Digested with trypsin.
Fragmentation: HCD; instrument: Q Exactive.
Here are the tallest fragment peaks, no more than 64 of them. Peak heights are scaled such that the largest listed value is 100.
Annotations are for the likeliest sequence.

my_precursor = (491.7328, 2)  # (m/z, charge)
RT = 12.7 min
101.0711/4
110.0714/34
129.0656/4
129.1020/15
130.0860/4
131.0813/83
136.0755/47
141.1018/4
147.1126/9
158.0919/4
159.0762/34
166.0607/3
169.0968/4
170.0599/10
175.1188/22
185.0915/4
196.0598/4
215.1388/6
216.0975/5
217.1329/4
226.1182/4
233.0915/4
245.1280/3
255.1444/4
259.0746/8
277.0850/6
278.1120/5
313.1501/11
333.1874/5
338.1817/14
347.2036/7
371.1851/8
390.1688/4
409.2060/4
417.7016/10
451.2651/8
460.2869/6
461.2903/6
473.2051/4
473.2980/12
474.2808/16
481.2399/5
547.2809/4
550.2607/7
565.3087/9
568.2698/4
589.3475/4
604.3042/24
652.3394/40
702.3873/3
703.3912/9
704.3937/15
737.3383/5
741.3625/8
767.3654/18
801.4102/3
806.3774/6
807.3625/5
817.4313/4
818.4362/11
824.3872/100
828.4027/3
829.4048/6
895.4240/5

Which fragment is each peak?
- int AG-CO, 101.0711
- int AG, 129.0656
- a2, 131.0813
- immonium Y, 136.0755
- y1-NH3, 158.0919
- b2, 159.0762
- y1, 175.1188
- b3, 216.0975
- y2, 338.1817
- y3, 451.2651
- y4, 565.3087
- y5, 652.3394
- y6, 767.3654
- y7-H2O, 806.3774
- y7-NH3, 807.3625
- y7, 824.3872
- y8, 895.4240

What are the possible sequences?
SAGDSNIYR - very high

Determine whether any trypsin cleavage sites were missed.
No.

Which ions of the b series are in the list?
b2 and b3.